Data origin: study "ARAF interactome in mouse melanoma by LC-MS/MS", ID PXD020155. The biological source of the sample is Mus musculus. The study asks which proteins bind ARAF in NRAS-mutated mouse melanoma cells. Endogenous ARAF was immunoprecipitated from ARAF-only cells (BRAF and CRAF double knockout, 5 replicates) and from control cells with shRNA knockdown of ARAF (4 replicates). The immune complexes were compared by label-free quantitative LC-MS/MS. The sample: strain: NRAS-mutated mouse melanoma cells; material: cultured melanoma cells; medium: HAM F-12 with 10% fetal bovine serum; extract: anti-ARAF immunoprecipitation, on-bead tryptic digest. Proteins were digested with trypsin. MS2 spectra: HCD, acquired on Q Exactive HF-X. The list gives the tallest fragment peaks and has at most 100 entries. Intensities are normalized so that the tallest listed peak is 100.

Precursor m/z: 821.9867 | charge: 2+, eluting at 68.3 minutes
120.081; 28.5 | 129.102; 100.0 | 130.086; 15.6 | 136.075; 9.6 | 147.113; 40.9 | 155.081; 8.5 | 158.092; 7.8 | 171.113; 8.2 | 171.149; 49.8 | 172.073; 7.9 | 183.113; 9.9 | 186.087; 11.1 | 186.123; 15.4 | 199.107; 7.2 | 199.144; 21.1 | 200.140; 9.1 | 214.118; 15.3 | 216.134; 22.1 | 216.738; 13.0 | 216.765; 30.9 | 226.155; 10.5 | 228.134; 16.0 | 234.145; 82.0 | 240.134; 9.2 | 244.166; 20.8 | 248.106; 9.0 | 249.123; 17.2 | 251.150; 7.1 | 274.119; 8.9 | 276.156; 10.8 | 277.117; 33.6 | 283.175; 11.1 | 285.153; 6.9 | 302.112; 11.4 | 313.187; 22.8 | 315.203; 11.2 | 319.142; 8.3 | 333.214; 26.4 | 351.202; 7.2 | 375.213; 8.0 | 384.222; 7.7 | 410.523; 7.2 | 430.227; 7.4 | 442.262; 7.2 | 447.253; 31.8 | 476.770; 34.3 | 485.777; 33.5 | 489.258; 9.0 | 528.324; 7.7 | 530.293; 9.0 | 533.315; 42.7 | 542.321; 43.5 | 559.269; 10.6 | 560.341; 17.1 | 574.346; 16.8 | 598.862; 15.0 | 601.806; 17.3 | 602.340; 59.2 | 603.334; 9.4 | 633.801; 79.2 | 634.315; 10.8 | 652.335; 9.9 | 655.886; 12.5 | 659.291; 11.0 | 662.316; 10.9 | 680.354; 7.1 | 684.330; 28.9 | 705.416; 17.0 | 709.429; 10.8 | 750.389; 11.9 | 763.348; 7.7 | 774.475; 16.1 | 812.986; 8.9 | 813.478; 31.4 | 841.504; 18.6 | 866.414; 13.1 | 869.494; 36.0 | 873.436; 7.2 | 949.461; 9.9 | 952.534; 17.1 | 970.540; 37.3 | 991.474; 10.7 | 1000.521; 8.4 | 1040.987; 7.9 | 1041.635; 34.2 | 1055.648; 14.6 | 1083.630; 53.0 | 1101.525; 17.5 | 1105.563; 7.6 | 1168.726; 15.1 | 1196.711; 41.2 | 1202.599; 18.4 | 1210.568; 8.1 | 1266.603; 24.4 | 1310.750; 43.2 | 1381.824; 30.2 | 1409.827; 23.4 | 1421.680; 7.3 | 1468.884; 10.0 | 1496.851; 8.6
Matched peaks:
129.102 y1-H2O+
234.145 y2+
602.340 b5+
1083.630 b10+
542.321 b10++
1310.750 b12+
533.315 b10-H2O++
1196.711 b11+
147.113 y1+
970.540 b9+
869.494 b8+
476.770 b9-H2O++
1041.635 y10+
485.777 b9++
447.253 y4+
813.478 p-NH3++
1381.824 a13+
120.081 imm. F
333.214 y3+
1409.827 b13+
216.134 y2-H2O+
841.504 a8+
952.534 b9-H2O+
560.341 y5+
705.416 b13++
574.346 a5+
774.475 y7+
228.134 NI internal
130.086 y1-NH3+
186.123 NV-CO internal
214.118 NV internal
1168.726 a11+
598.862 b11++
655.886 b12++
315.203 y3-H2O+
200.140 NI-CO internal
489.258 b4+
812.986 p-H2O++
1496.851 b14+
155.081 PG internal
171.113 GI internal
375.213 b3+
430.227 y4-NH3+
442.262 TLLN internal
Best match: AFRNIPGITLLNVSK
Match confidence: 99%
Modified residues: none
Precursor mass error: +1.4 ppm
Explained intensity: 60%
Bond coverage: 10 of 14
Source protein: Large ribosomal subunit protein uL4 (Rpl4, Q9D8E6)
Protein positions: 220-234
Neutral mass: 1641.959 Da
Order taken from the database: A1-R3, P6-I8